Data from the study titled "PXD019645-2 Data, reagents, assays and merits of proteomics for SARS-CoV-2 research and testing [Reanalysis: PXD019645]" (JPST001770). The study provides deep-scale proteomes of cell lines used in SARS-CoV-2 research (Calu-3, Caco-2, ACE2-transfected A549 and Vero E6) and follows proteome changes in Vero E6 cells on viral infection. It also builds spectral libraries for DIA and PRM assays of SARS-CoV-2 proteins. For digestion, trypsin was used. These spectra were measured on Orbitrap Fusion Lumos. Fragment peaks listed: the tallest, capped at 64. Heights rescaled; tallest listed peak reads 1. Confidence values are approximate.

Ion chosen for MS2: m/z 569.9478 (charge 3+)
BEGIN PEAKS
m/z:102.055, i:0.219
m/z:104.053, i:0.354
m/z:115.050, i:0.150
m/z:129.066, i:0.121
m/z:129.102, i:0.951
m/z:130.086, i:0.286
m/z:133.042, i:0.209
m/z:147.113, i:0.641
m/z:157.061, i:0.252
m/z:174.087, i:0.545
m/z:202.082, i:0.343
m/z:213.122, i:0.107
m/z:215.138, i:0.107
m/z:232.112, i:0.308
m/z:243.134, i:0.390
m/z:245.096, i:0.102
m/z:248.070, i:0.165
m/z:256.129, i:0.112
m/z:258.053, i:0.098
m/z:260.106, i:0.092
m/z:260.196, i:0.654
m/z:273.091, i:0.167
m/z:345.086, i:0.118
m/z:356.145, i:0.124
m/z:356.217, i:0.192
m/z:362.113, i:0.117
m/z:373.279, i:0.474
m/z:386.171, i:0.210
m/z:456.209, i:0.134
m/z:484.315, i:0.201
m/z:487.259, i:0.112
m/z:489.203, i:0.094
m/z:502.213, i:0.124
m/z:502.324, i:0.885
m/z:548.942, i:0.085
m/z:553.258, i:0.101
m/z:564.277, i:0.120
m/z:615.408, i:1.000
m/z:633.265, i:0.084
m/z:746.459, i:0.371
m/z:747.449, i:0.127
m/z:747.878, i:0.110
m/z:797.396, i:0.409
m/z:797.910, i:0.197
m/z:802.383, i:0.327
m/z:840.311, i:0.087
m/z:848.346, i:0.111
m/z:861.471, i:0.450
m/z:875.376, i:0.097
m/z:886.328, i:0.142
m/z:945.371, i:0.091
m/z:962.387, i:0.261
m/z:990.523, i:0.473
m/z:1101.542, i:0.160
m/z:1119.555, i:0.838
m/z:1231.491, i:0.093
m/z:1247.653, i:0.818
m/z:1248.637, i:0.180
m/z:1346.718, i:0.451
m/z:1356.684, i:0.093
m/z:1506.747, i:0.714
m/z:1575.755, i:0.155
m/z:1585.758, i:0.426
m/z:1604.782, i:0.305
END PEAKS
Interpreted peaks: 147.11 [y1 +K], 260.20 [y2 +L], 373.28 [y3 +L], 502.32 [y4 +E], 615.41 [y5 +L], 746.46 [y6 +M], 861.47 [y7 +D], 990.52 [y8 +E], 1119.56 [y9 +E], 1247.65 [y10 +K], 1346.72 [y11 +V], 1506.75 [y12 +C[Carbamidomethyl]], 797.40 [y13^2 +S], 202.08 [b2 +NS], 362.11 [b3 +C[Carbamidomethyl]], 962.39 [b8], 129.10 [y1-18], 130.09 [y1-17], 484.32 [y4-18], 1101.54 [y9-18], 1575.76 [y13-18], 345.09 [b3-17], 945.37 [b8-17], 174.09 [a2], 564.28 [p-17^3], 215.14 [internal LE-28], 232.11 [internal C[Carbamidomethyl]V-28], 243.13 [internal LE], 248.07 [internal SC[Carbamidomethyl]], 260.11 [internal C[Carbamidomethyl]V], 356.22 [internal LEL], 487.26 [internal MLEL], 489.20 [internal EDML], 502.21 [internal KEED], 102.06 [imm E], 104.05 [imm M], 133.04 [imm C(cam)]
Suggested sequence: NSC[Carbamidomethyl]VKEEDMLELLK
ID confidence: 0.99
Mods: carbamidomethylation on C3; Theoretical neutral mass: 1706.8219 Da; Mass error: -0.2 ppm; Matched intensity: 77%; Backbone bonds with an ion: 13 of 13